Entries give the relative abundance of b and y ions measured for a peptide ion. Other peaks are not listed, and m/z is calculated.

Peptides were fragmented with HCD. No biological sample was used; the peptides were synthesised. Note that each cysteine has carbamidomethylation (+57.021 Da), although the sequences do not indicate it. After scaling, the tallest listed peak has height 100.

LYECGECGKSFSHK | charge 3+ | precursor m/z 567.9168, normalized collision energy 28
147.113 | 3 (y1)
277.155 | 19 (b2)
284.172 | 2 (y2)
371.204 | 2 (y3)
406.197 | 3 (b3)
475.729 | 3 (y8²⁺)
568.761 | 13 (y10²⁺)
605.304 | 4 (y5)
648.777 | 36 (y11²⁺)
713.298 | 100 (y12²⁺)
790.421 | 2 (y7)
794.830 | 43 (y13²⁺)
950.451 | 3 (y8)
1136.515 | 2 (y10)

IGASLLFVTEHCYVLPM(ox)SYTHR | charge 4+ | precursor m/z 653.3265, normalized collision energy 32
171.113 | 52 (b2)
175.119 | 15 (y1)
242.150 | 12 (b3)
312.178 | 9 (y2)
329.182 | 20 (b4)
332.164 | 2 (y5²⁺)
405.682 | 4 (y6²⁺)
413.226 | 14 (y3)
442.266 | 14 (b5)
454.208 | 100 (y7²⁺)
510.750 | 10 (y8²⁺)
555.350 | 3 (b6)
576.289 | 11 (y4)
663.321 | 37 (y5)
664.837 | 3 (b12²⁺)
685.985 | 2 (y16³⁺)
721.831 | 2 (y11²⁺)
723.680 | 1 (y17³⁺)
746.369 | 14 (b13²⁺)
810.356 | 14 (y6)
854.882 | 2 (y13²⁺)
905.406 | 12 (y14²⁺)
907.409 | 90 (y7)
954.940 | 12 (y15²⁺)
1020.493 | 16 (y8)
1028.474 | 24 (y16²⁺)
1085.016 | 12 (y17²⁺)
1119.562 | 6 (y9)
1141.558 | 2 (y18²⁺)
1185.074 | 1 (y19²⁺)
1218.590 | 4 (b21²⁺)
1282.625 | 4 (y10)
1442.656 | 4 (y11)
1590.798 | 3 (b14)

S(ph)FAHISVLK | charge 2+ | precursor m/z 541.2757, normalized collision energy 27
147.113 | 100 (y1)
260.197 | 37 (y2)
315.074 | 14 (b2)
348.724 | 56 (y6²⁺)
359.265 | 5 (y3)
384.242 | 33 (y7²⁺)
386.111 | 14 (b3)
446.297 | 36 (y4)
457.777 | 28 (y8²⁺)
523.170 | 16 (b4)
559.381 | 39 (y5)
636.254 | 11 (b5)
696.440 | 99 (y6)
723.286 | 4 (b6)
767.477 | 27 (y7)
822.355 | 15 (b7)
935.439 | 24 (b8)

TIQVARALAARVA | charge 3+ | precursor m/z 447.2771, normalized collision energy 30
215.139 | 7 (b2)
414.264 | 1 (y8²⁺)
416.262 | 2 (y4)
449.783 | 6 (y9²⁺)
487.299 | 4 (y5)
499.317 | 21 (y10²⁺)
563.346 | 100 (y11²⁺)
600.383 | 1 (y6)
619.888 | 5 (y12²⁺)
671.420 | 2 (y7)

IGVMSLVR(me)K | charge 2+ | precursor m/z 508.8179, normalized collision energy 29
147.113 | 3 (y1)
171.113 | 23 (b2)
270.181 | 33 (b3)
308.711 | 2 (y5²⁺)
317.230 | 6 (y2)
374.231 | 26 (y6²⁺)
401.222 | 3 (b4)
416.298 | 15 (y3)
423.765 | 36 (y7²⁺)
435.765 | 1 (b8²⁺)
452.276 | 67 (y8²⁺)
529.382 | 19 (y4)
601.338 | 2 (b6)
616.414 | 82 (y5)
747.455 | 100 (y6)
846.523 | 16 (y7)
870.523 | 3 (b8)
903.544 | 50 (y8)